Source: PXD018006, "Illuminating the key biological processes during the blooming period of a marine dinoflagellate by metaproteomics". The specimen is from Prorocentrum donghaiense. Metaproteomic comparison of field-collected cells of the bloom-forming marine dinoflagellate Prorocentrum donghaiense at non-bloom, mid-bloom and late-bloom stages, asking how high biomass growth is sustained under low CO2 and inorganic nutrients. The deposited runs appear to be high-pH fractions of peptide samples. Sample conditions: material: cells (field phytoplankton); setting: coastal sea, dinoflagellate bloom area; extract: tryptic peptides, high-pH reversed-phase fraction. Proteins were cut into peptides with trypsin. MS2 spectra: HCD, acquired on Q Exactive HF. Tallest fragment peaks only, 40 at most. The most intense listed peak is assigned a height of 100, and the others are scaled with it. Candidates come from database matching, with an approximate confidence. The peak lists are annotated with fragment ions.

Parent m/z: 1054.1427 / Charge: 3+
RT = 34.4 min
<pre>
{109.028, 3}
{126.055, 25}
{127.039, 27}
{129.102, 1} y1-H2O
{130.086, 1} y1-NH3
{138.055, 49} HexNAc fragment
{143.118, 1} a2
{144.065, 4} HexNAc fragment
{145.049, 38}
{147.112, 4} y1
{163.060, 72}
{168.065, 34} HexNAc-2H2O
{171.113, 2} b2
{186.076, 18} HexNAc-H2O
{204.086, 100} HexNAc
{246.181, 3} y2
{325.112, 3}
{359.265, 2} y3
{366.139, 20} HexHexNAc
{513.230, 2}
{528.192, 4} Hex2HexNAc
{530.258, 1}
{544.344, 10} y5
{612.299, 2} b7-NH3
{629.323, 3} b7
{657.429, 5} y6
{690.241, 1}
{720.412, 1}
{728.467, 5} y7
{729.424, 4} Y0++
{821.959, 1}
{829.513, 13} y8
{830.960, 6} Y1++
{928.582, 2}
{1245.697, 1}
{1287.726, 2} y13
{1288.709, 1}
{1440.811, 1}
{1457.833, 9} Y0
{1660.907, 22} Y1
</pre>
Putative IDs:
1. VASGSN[Glycan:HexNAc2Hex8]ITALGQLVK (strong)
Formula: C127H218N20O71
Calculated monoisotopic mass: 3159.4063 Da
From protein: Brix domain-containing protein (PCOR1329_LOCUS19293, A0ABN9RF41)
Measured neutral mass: 3159.406 Da
Order taken from the database: V1-A2, S3-I7, G11-Q12